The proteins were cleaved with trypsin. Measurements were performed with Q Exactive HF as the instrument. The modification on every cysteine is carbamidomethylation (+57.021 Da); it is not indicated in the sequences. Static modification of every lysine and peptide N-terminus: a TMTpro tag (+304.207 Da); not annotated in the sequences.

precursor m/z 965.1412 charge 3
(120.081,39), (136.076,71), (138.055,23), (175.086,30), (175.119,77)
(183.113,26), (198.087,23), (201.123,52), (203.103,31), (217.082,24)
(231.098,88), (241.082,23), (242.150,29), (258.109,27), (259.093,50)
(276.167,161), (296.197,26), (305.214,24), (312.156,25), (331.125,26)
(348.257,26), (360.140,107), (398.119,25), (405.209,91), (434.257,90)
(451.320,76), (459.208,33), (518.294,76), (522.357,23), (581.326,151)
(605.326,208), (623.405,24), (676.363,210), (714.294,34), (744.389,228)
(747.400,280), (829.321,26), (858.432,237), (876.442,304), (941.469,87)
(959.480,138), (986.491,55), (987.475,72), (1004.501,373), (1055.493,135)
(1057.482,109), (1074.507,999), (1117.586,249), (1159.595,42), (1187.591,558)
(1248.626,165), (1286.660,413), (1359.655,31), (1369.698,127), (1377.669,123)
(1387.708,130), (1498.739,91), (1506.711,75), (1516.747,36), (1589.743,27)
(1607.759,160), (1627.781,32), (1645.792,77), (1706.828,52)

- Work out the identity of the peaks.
  175.119 is y1; 276.167 is y2; 405.209 is y3; 518.294 is y4; 605.326 is y5; 676.363 is y6; 747.400 is y7; 876.442 is y8; 1004.501 is y9; 1117.586 is y10; 1248.626 is y11; 1377.669 is y12; 1506.711 is y13; 1607.759 is y14; 1706.828 is y15; 434.257 is b1; 581.326 is b2; 744.389 is b3; 858.432 is b4; 959.480 is b5; 1074.507 is b6; 1187.591 is b7; 1286.660 is b8; 1387.708 is b9; 1516.747 is b10; 1645.792 is b11; 986.491 is y9-H2O; 987.475 is y9-NH3; 1359.655 is y12-H2O; 1589.743 is y14-H2O; 941.469 is b5-H2O; 1057.482 is b6-NH3; 1369.698 is b9-H2O; 1498.739 is b10-H2O; 1627.781 is b11-H2O; 1159.595 is a7; 183.113 is internal VT-H2O; 201.123 is internal VT; 203.103 is internal TE-CO; 217.082 is internal TD; 231.098 is internal TE; 241.082 is internal EE-H2O; 242.150 is internal LQ; 258.109 is internal QE; 259.093 is internal EE; 331.125 is internal NTD; 360.140 is internal TEE; 459.208 is internal VTEE; 120.081 is imm. F; 136.076 is imm. Y; 305.214 is cleaved tag

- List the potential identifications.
  EFYNTDIVTEEMLQEAASLETR, probability 0.99

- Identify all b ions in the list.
  b1, b2, b3, b4, b5, b6, b7, b8, b9, b10 and b11.